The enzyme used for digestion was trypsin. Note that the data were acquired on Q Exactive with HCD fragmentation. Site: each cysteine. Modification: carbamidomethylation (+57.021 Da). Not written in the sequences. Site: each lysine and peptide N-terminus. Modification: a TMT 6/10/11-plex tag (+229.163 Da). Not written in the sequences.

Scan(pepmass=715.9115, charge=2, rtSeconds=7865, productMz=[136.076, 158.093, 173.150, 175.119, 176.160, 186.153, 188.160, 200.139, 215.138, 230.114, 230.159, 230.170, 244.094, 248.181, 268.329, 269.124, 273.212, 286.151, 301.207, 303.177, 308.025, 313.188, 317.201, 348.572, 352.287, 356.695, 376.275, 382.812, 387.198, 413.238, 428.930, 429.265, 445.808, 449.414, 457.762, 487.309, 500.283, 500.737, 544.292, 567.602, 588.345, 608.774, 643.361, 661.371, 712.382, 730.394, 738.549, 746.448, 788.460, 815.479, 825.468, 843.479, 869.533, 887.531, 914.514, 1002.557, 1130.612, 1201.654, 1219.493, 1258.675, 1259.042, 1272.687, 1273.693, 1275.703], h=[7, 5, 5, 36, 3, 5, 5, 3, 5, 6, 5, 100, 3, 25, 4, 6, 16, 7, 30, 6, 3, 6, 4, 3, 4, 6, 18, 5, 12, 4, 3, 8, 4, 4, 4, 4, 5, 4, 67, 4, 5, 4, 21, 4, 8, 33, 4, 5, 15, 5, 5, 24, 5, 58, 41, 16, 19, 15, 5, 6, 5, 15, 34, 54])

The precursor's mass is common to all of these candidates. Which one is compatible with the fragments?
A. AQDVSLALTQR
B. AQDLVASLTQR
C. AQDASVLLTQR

Candidate A: AQDVSLALTQR.

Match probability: 99%
Annotation: [(158.093, "y1-NH3"), (175.119, "y1"), (215.138, "int. LT"), (230.114, "int. TQ"), (230.170, "intact tag"), (244.094, "int. QD"), (273.212, "a1"), (286.151, "y2-NH3"), (301.207, "b1"), (303.177, "y2"), (387.198, "y3-NH3"), (429.265, "b2"), (500.283, "y4-NH3"), (544.292, "b3"), (588.345, "y5"), (643.361, "b4"), (712.382, "b5-H2O"), (730.394, "b5"), (788.460, "y7"), (815.479, "a6"), (825.468, "b6-H2O"), (843.479, "b6"), (887.531, "y8"), (914.514, "b7"), (1002.557, "y9"), (1130.612, "y10")]